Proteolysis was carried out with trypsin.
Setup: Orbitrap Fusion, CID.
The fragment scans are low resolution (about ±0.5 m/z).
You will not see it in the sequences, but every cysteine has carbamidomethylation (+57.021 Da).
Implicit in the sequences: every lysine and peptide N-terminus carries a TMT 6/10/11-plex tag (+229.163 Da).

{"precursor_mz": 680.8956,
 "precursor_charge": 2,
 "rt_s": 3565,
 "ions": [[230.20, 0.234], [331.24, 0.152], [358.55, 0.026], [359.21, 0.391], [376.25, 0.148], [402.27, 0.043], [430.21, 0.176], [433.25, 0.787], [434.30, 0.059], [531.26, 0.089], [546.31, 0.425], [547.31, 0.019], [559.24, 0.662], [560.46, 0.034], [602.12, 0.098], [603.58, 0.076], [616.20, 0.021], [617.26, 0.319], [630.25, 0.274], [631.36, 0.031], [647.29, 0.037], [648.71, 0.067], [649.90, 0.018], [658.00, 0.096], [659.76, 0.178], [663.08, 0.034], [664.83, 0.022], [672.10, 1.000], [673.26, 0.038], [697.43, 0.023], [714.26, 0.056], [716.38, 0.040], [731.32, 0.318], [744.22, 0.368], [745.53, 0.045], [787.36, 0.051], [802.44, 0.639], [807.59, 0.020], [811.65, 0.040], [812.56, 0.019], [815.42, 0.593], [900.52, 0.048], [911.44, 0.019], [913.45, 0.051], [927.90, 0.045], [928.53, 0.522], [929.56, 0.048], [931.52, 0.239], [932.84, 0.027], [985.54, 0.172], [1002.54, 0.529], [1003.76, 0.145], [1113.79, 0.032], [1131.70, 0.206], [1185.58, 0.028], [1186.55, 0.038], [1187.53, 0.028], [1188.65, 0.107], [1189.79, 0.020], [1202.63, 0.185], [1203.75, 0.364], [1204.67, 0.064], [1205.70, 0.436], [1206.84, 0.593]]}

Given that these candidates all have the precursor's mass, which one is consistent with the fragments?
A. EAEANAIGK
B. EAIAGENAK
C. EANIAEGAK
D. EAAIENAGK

EAEANAIGK, candidate A. The counts of b and y ions that match are 16 for A, 6 for B, 6 for C and 8 for D.

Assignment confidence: confident, 99%
Ions assigned: y1 = 376.25, y2 = 433.25, y3 = 546.31, y4 = 617.26, y5 = 731.32, y6 = 802.44, y7 = 931.52, y8 = 1002.54, b1 = 359.21, b2 = 430.21, b3 = 559.24, b4 = 630.25, b5 = 744.22, b6 = 815.42, b7 = 928.53, y7-H2O = 913.45, b7-NH3 = 911.44, a1 = 331.24, a2 = 402.27, a3 = 531.26, a5 = 716.38, a6 = 787.36, a7 = 900.52, b8 or y8-NH3 = 985.54, precursor-H2O++ = 672.10, y2 isotope = 434.30, y3 isotope = 547.31, b4 isotope = 631.36, b7 isotope = 929.56